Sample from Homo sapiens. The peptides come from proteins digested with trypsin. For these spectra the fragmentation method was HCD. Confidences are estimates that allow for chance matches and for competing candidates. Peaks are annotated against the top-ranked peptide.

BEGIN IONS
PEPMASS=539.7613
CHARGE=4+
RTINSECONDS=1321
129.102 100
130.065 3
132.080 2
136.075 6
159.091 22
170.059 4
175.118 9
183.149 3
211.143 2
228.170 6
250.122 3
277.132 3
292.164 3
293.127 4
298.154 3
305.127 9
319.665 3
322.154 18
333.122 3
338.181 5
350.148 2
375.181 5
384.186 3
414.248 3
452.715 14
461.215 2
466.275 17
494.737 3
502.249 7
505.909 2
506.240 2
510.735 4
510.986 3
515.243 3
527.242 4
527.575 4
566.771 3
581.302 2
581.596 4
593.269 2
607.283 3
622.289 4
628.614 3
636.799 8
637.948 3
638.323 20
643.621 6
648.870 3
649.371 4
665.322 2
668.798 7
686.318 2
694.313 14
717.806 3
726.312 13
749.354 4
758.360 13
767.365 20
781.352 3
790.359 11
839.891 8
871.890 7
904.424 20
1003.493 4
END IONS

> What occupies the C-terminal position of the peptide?
Residue: arginine (R).

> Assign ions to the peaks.
y1+ at 175.118, y2+ at 338.181, y3+ at 466.275, y4+ at 581.302, y5+ at 638.323, y5++ at 319.665, y6+ at 767.365, y6++ at 384.186, y7+ at 904.424, y7++ at 452.715, y8+ at 1003.493, y8++ at 502.249, y9++ at 566.771, y11++ at 668.798, y12++ at 726.312, y13++ at 790.359, y13+++ at 527.242, y14++ at 871.890, y14+++ at 581.596, y15+++ at 643.621, y16+++ at 686.318, b2+ at 228.170, b3+ at 414.248, y6-H2O+ at 749.354, y6-H2O++ at 375.181, y11-CH4SO++ at 636.799, y12-CH4SO++ at 694.313, y13-CH4SO++ at 758.360, y13-H2O++ at 781.352, y14-CH4SO++ at 839.891, b2-NH3+ at 211.143, internal YK at 292.164, internal WY-CO at 322.154, internal WY at 350.148, internal WYKD at 593.269, immonium Y at 136.075, immonium W at 159.091, y13+++ 13C at 527.575

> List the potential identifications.
VKWYKDGM[Oxidation]EVHEGDKYR
Probability correct: 0.99

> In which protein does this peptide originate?
Titin (TTN, Q8WZ42), residues 2205 to 2221.

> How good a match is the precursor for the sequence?
Against the calculated m/z of 539.7612, the error is +0.2 ppm.

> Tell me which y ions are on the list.
y1, y2, y3, y4, y5, y6, y7, y8, y9, y11, y12, y13, y14, y15 and y16.